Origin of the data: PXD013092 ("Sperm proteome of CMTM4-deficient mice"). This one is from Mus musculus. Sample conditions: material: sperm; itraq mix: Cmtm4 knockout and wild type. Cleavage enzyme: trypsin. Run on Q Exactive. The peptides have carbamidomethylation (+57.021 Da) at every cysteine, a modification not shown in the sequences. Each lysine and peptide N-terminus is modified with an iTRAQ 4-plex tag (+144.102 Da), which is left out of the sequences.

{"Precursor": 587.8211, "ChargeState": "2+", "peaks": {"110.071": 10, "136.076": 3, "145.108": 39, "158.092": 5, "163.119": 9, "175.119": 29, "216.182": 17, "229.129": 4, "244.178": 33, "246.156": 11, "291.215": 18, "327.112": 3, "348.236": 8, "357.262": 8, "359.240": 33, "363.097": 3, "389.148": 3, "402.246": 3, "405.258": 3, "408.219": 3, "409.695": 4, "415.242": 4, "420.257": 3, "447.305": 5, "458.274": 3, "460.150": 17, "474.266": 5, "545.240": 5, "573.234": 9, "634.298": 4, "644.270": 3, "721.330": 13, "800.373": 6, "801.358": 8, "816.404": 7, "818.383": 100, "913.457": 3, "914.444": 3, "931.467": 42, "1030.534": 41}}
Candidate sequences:
#1 VLPSCDLAR [99%]
Theoretical neutral mass: 1173.6298 Da | Bonds covered: 8 of 8 | Protein match: Dehydrogenase/reductase SDR family member 1 (Dhrs1, Q99L04) | Location: 252-260 | Order not shown by the fragments: none
Peaks accounted for:
| m/z | ion |
|---|---|
| 818.383 | y7 |
| 931.467 | y8 |
| 145.108 | whole tag |
| 359.240 | y3 |
| 244.178 | b1 |
| 175.119 | y1 |
| 216.182 | a1 |
| 460.150 | internal PSCD |
| 721.330 | y6 |
| 246.156 | y2 |
| 573.234 | internal PSCDL |
| 801.358 | y7-NH3 |
| 357.262 | b2 |
| 816.404 | b6 |
| 800.373 | y7-H2O |
| 158.092 | y1-NH3 |
| 474.266 | y4 |
| 409.695 | y7²⁺ |
| 634.298 | y5 |
| 229.129 | y2-NH3 |
| 363.097 | internal SCD |
| 644.270 | internal PSCDLA |
| 389.148 | internal CDL |
| 914.444 | y8-NH3 |
| 913.457 | y8-H2O |